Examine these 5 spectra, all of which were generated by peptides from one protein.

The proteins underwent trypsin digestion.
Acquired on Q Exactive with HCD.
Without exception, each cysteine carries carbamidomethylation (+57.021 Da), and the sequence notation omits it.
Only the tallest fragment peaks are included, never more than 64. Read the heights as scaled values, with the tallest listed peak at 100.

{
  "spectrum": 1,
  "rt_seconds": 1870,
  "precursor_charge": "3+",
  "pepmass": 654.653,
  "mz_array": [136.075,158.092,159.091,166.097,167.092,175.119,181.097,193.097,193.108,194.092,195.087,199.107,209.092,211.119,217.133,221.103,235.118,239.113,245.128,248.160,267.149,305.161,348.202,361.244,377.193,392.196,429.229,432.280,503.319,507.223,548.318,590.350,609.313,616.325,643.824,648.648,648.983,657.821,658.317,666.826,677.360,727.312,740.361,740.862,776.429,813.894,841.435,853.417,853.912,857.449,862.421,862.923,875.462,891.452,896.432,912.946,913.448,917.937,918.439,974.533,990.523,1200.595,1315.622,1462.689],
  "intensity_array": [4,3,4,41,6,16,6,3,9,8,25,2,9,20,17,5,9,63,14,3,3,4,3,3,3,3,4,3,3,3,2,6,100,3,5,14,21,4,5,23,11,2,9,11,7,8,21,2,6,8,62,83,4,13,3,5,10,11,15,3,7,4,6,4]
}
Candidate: HTPFFN[Deamidated]GYRPQFFFR (secure, 99%)
Interpreted peaks:
- y1 +R, 175.119
- y4 +FFF, 616.325
- y6 +PQ, 841.435
- y9^2 +GYR, 609.313
- y10^2 +N[Deamidated], 666.826
- y11^2 +F, 740.361
- y12^2 +F, 813.894
- y13^2 +P, 862.421
- y14^2 +T, 912.946
- b2 +HT, 239.113
- y1-NH3, 158.092
- y2-NH3, 305.161
- y9-NH3, 1200.595
- y10-NH3, 1315.622
- y10-NH3^2, 658.317
- y11-NH3, 1462.689
- y13-NH3^2, 853.912
- b2-H2O, 221.103
- b6-H2O, 727.312
- a2, 211.119
- precursor-H2O^3, 648.648
- precursor-NH3^3, 648.983
- internal-TP-H2O, 181.097
- internal-TP, 199.107
- internal-PF-CO, 217.133
- internal-PF, 245.128
- internal-GYR, 377.193
- internal-PFF, 392.196
- internal-PFFN[Deamidated], 507.223
- Imm-Y, 136.075
- y11^2 iso1, 740.862
- y13^2 iso1, 862.923
- y14^2 iso1, 913.448

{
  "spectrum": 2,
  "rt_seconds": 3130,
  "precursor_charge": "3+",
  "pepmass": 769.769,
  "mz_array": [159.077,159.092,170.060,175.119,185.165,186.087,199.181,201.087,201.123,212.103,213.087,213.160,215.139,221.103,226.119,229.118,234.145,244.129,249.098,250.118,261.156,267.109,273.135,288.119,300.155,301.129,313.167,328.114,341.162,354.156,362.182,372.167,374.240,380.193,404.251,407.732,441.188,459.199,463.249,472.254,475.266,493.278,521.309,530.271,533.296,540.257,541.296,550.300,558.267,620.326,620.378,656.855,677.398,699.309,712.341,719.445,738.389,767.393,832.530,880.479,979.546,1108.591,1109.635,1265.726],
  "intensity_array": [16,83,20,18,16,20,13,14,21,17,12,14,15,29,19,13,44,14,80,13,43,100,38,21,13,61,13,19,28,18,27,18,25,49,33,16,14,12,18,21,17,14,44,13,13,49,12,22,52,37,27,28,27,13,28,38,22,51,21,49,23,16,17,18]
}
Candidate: EHILLAHQ[Deamidated]VGVNYIVVFLNK (secure, 98%)
Interpreted peaks:
- y2 +NK, 261.156
- y3 +L, 374.240
- y4 +F, 521.309
- y5 +V, 620.378
- y6 +V, 719.445
- y7 +I, 832.530
- y9 +NY, 1109.635
- y11 +GV, 1265.726
- b2 +EH, 267.109
- b3 +I, 380.193
- b4 +L, 493.278
- b6 +LA, 677.398
- b7^2 +H, 407.732
- b8^2 +Q[Deamidated], 472.254
- b10^2 +VG, 550.300
- b12^2 +VN, 656.855
- b13^2 +Y, 738.389
- y2-NH3, 244.129
- b2-H2O, 249.098
- b3-H2O, 362.182
- b4-H2O, 475.266
- b8-H2O^2, 463.249
- b10-H2O^2, 541.296
- internal-IV-CO, 185.165
- internal-Q[Deamidated]V-CO, 201.123
- internal-IV, 213.160
- internal-Q[Deamidated]V, 229.118

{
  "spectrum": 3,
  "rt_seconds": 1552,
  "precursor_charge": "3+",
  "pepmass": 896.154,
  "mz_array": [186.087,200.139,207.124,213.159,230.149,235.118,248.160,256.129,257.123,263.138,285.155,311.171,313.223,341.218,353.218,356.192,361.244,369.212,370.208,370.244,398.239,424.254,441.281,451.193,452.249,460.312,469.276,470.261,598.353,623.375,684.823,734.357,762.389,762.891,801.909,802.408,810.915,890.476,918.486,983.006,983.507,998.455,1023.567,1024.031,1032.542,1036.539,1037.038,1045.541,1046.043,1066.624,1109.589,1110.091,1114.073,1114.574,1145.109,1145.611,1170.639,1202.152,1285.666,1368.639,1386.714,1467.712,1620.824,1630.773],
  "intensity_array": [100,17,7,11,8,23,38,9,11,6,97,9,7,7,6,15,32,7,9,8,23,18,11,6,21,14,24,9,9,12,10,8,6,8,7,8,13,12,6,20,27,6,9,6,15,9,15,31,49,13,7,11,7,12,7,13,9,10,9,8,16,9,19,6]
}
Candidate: GQVLAKPGTITPHTN[Deamidated]FTAEVYVLTK (secure, 99%)
Interpreted peaks:
- y2 +TK, 248.160
- y3 +L, 361.244
- y4 +V, 460.312
- y5 +Y, 623.375
- y9, 1023.567
- y10 +F, 1170.639
- y11 +N[Deamidated], 1285.666
- y12 +T, 1386.714
- y13^2 +H, 762.389
- y14 +P, 1620.824
- y14^2, 810.915
- y19^2, 1045.541
- y20^2 +K, 1109.589
- y21^2 +A, 1145.109
- b2 +GQ, 186.087
- b3 +V, 285.155
- b4 +L, 398.239
- b5 +A, 469.276
- b11, 1066.624
- b18^2, 918.486
- b19^2 +E, 983.006
- b20^2 +V, 1032.542
- b21^2 +Y, 1114.073
- y2-H2O, 230.149
- y14-H2O^2, 801.909
- y14-NH3^2, 802.408
- y19-H2O^2, 1036.539
- y19-NH3^2, 1037.038
- b5-NH3, 452.249
- b20-NH3^2, 1024.031
- a4, 370.244
- a5, 441.281
- precursor-NH3^3, 890.476
- internal-AK, 200.139
- internal-PH-CO, 207.124
- internal-VL, 213.159
- internal-PH, 235.118
- internal-PGT, 256.129
- internal-VY, 263.138
- internal-LAK, 313.223
- internal-QVL, 341.218
- internal-PGTI, 369.212
- internal-PHTN[Deamidated], 451.193
- internal-PGTIT, 470.261
- y13^2 iso1, 762.891
- b19^2 iso1, 983.507
- y19^2 iso1, 1046.043
- y20^2 iso1, 1110.091
- b21^2 iso1, 1114.574
- y21^2 iso1, 1145.611

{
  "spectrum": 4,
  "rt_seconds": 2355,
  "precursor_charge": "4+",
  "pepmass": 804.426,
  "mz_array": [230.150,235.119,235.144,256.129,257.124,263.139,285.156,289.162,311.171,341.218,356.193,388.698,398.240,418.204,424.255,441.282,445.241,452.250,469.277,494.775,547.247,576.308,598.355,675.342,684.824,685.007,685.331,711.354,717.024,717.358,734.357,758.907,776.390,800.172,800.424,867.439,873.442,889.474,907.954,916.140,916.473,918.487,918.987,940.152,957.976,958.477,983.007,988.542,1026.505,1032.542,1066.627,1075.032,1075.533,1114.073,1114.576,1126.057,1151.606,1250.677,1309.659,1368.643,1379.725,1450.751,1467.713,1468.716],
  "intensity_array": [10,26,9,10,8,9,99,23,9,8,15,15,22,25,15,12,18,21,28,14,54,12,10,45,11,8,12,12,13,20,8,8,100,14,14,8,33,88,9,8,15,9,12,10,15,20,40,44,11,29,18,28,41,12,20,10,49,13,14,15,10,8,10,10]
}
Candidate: GQVLAKPGTITPHTN[Deamidated]FTAEVYVLTKEEGGR (probable, 95%)
Interpreted peaks:
- y3 +GGR, 289.162
- y4 +E, 418.204
- y5 +E, 547.247
- y6 +K, 675.342
- y7 +T, 776.390
- y7^2, 388.698
- y8 +L, 889.474
- y8^2, 445.241
- y9 +V, 988.542
- y9^2, 494.775
- y10 +Y, 1151.606
- y10^2, 576.308
- y11 +V, 1250.677
- y12 +E, 1379.725
- y13 +A, 1450.751
- y17^2, 957.976
- y18^2 +H, 1026.505
- y19^2 +P, 1075.032
- y19^3, 717.024
- y24^2, 1309.659
- y24^3, 873.442
- y25^3 +K, 916.140
- b3 +GQV, 285.156
- b4 +L, 398.240
- b5 +A, 469.277
- b11, 1066.627
- b15^2, 758.907
- b18^2 +FTA, 918.487
- b19^2 +E, 983.007
- b20^2 +V, 1032.542
- b21^2 +Y, 1114.073
- b5-NH3, 452.250
- a5, 441.282
- precursor-NH3^4, 800.172
- internal-TK, 230.150
- internal-PH, 235.119
- internal-VY-CO, 235.144
- internal-PGT, 256.129
- internal-VY, 263.139
- internal-QVL, 341.218
- y19^3 iso1, 717.358
- precursor-NH3^4 iso1, 800.424
- y25^3 iso1, 916.473
- b18^2 iso1, 918.987
- y17^2 iso1, 958.477
- y19^2 iso1, 1075.533
- b21^2 iso1, 1114.576

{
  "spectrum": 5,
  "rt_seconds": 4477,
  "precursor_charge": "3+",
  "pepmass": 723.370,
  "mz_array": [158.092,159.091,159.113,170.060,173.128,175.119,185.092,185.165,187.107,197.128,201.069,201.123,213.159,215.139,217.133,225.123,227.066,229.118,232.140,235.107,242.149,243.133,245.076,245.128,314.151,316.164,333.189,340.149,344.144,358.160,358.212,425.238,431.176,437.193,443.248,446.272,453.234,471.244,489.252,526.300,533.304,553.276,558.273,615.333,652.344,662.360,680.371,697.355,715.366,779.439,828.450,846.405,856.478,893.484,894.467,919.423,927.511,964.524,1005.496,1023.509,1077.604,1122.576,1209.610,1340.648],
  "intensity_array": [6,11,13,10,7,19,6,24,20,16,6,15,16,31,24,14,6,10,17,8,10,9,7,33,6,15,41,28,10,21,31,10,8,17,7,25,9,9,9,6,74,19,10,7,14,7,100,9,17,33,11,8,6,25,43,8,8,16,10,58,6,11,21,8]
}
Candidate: Q[Deamidated]IDLPFLMSVEDVFSITGR (secure, 99%)
Interpreted peaks:
- y1 +R, 175.119
- y2 +G, 232.140
- y3 +T, 333.189
- y4 +I, 446.272
- y5 +S, 533.304
- y6 +F, 680.371
- y7 +V, 779.439
- y8 +D, 894.467
- y9 +E, 1023.509
- y10 +V, 1122.576
- y11 +S, 1209.610
- y12 +M, 1340.648
- b2 +Q[Deamidated]I, 243.133
- b3 +D, 358.160
- b4 +L, 471.244
- b6 +PF, 715.366
- b7 +L, 828.450
- y1-NH3, 158.092
- y3-NH3, 316.164
- y6-H2O, 662.360
- y9-H2O, 1005.496
- y10-NH3^2, 553.276
- b2-H2O, 225.123
- b3-H2O, 340.149
- b4-H2O, 453.234
- b6-H2O, 697.355
- a2, 215.139
- a4, 443.248
- internal-SV-CO, 159.113
- internal-SI-CO, 173.128
- internal-SV, 187.107
- internal-SI, 201.123
- internal-PF-CO, 217.133
- internal-ED-H2O, 227.066
- internal-ID, 229.118
- internal-FS, 235.107
- internal-ED, 245.076
- internal-PF, 245.128
- internal-VED, 344.144
- internal-LPF, 358.212
- internal-SVED, 431.176
- internal-PFLM, 489.252

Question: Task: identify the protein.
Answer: Elongation factor Tu (tuf, L7VVM9, Thermoclostridium stercorarium).

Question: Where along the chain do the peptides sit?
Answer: EHILLAHQVGVNYIVVFLNK (120-139), QIDLPFLMSVEDVFSITGR (213-231), GQVLAKPGTITPHTNFTAEVYVLTK (298-322), GQVLAKPGTITPHTNFTAEVYVLTKEEGGR (298-327), HTPFFNGYRPQFFFR (328-342).

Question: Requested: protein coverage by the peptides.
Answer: Of the 402 residues in the protein, the peptides cover 84, or 21%.